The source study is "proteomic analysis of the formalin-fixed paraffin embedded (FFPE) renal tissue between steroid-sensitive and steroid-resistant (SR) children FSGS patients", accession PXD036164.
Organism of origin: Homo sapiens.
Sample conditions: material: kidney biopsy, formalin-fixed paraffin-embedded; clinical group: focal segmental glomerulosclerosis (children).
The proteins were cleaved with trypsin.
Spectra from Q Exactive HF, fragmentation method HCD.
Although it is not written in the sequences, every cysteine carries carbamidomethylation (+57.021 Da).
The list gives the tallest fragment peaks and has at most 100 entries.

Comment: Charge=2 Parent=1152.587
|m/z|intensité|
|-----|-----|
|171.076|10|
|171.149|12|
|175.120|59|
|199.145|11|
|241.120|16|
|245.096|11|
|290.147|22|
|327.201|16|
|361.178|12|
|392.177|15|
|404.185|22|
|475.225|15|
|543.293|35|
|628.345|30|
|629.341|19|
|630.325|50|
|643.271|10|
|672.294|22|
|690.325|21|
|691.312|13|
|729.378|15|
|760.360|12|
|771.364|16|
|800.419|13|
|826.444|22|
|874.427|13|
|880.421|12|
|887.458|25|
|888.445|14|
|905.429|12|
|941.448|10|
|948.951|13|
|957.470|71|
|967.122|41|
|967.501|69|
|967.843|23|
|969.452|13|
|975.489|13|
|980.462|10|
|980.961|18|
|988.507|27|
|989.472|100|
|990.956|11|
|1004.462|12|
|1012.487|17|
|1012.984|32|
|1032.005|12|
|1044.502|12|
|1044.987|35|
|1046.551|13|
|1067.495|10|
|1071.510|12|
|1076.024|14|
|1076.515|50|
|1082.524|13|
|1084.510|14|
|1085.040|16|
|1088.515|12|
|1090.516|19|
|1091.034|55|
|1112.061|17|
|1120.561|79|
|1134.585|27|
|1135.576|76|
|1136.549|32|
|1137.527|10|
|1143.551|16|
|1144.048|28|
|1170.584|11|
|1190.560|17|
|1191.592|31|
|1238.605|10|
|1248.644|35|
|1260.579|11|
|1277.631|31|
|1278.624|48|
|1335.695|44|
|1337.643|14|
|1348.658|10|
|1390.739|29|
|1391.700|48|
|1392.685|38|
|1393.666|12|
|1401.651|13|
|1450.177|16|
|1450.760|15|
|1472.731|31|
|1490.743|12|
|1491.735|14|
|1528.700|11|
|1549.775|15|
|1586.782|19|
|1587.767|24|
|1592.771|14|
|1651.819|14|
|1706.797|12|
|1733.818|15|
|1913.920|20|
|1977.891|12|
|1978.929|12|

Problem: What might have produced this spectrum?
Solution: VVQPM[Oxidation]FNHSIFTSAVSPAAER
Confidence in the match: high, 99%

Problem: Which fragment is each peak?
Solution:
- 171.149: a2
- 175.120: y1
- 199.145: b2
- 327.201: b3
- 543.293: y5
- 630.325: y6
- 729.378: y7
- 800.419: y8
- 887.458: y9
- 957.470: y18-CH4SO^2
- 969.452: b8
- 980.462: y18-H2O^2
- 980.961: y18-NH3^2
- 988.507: y10
- 989.472: y18^2
- 1044.502: y19-H2O^2
- 1044.987: y19-NH3^2
- 1135.576: y11
- 1143.551: precursor-H2O^2
- 1144.048: precursor-NH3^2
- 1248.644: y12
- 1335.695: y13
- 1472.731: y14
- 1586.782: y15

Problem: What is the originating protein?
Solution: Isoform 2 of Electrogenic sodium bicarbonate cotransporter 1 (SLC4A4, Q9Y6R1-2), residues 27 to 47; number of other genes with the same peptide: 1.